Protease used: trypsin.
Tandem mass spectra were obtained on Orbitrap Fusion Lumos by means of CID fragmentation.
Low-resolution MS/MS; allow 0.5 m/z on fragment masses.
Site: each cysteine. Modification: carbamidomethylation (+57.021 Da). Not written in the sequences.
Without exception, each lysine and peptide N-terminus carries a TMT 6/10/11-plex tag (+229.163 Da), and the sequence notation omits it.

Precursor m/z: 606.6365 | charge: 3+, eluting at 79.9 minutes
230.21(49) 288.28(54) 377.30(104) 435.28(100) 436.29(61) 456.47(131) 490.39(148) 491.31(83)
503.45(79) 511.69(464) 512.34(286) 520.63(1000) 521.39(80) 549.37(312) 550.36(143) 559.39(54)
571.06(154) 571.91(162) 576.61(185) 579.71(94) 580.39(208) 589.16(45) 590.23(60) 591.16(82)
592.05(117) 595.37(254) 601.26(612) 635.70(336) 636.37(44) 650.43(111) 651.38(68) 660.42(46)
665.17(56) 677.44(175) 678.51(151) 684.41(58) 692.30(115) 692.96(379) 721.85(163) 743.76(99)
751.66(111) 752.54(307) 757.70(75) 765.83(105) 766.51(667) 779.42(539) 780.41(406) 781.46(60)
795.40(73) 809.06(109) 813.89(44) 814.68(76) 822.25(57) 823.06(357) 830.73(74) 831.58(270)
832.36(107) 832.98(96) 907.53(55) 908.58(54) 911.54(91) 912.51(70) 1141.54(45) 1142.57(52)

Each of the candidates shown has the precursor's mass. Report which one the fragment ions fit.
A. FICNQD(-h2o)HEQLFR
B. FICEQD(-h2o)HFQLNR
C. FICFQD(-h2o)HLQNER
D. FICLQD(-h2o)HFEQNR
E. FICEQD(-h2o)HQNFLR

The answer is E, FICEQD(-h2o)HQNFLR.

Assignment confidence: probable
Fragment matches:
288.28,y2
377.30,b1
435.28,y3
456.47,y7++
490.39,b2
520.63,y8++
549.37,y4
550.36,y4 M+1
635.70,b8++
650.43,b3
660.42,y5-NH3
665.17,y10++
677.44,y5
692.30,b9++
765.83,b10++
779.42,b4
814.68,y6
907.53,b5
911.54,y7
1141.54,b7